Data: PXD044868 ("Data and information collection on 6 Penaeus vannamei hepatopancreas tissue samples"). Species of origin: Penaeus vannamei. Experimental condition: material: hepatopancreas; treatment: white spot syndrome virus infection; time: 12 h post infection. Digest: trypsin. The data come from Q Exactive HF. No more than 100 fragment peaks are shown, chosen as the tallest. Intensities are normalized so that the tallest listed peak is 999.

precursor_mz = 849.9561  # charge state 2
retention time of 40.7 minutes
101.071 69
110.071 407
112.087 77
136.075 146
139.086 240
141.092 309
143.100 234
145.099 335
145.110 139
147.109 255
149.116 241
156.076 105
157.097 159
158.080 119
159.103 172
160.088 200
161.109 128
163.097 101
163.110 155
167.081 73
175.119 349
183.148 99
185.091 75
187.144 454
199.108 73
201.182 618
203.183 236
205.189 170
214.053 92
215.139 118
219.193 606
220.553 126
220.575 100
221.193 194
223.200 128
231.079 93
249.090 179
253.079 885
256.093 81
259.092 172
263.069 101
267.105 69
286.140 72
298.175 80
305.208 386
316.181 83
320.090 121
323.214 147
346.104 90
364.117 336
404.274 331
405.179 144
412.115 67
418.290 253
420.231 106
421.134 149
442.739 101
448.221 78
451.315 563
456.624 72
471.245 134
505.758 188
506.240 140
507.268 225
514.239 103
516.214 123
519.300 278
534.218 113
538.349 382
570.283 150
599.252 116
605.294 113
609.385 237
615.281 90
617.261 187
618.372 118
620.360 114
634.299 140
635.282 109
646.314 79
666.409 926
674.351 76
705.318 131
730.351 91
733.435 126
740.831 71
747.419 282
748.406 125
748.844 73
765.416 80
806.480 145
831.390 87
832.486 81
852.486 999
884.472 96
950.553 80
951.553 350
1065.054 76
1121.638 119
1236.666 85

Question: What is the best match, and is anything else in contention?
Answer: TITM[+15.9949]DGLVWGASK[+304.2054], probability 99%

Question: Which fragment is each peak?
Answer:
| m/z | ion |
|---|---|
| 852.486 | y5 |
| 666.409 | y4 |
| 451.315 | y1 |
| 187.144 | a2 |
| 538.349 | y2 |
| 951.553 | y6 |
| 364.117 | TM[+15.9949]D internal |
| 609.385 | y3 |
| 617.261 | b6-H2O |
| 421.134 | TM[+15.9949]DG internal |
| 320.090 | M[+15.9949]DG internal |
| 215.139 | b2 |
| 730.351 | b7-H2O |
| 346.104 | TM[+15.9949]D-H2O internal |
| 1236.666 | y9 |
| 316.181 | b3 |
| 298.175 | b3-H2O |
| 286.140 | DGL internal |

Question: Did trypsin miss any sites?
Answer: No missed cleavages.

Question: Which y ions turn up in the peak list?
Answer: y1, y2, y3, y4, y5, y6 and y9.

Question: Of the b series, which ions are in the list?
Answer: b2 and b3.

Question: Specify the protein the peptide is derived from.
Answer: Elongation factor 1-beta (C7M84_016369, A0A3R7Q0U5), residues 158 to 170.